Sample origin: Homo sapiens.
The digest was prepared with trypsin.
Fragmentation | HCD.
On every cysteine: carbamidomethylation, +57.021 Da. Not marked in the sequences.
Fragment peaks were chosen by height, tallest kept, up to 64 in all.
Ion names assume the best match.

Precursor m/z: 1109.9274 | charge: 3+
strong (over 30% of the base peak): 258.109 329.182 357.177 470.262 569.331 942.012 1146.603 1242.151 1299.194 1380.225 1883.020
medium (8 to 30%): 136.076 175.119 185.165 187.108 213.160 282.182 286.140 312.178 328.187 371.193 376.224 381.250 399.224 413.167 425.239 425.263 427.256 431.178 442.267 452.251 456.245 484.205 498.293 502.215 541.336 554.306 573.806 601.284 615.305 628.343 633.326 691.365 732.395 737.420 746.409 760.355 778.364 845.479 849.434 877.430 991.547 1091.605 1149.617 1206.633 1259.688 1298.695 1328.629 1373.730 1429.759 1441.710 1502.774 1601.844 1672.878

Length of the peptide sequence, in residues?
It contains 31 residues.

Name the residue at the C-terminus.
Arginine, symbol R.

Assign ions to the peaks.
1146.603 y10, 470.262 b5, 942.012 y17^2+, 357.177 b4, 258.109 b3, 1883.020 y17, 569.331 b6, 329.182 a4, 1380.225 y25^2+, 1242.151 y23^2+, 1299.194 y24^2+ isotope, 732.395 b7, 991.547 y18^2+, 442.267 a5, 175.119 y1, 213.160 int. VL, 399.224 int. ADVL, 849.434 y7, 1502.774 y13, 328.187 int. DVL, 1206.633 y22^2+, 1298.695 y24^2+, 431.178 int. DDTV, 1373.730 y12, 1429.759 y26^2+, 282.182 int. PLA, 691.365 y5, 381.250 int. VPLA, 845.479 b8, 1091.605 y20^2+, 456.245 int. VENL, 452.251 b5-H2O, 573.806 y10^2+, 376.224 int. LVY, 286.140 int. ADV, 1601.844 y14, 312.178 y2, 427.256 int. DVLV, 541.336 a6, 1672.878 y15, 554.306 y4, 136.076 imm(Y), 1259.688 y11, 425.263 y3, 185.165 int. VL-CO

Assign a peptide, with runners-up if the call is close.
1) AADVLVYLADDTVVPLAVENLPSLSAHELHR	very high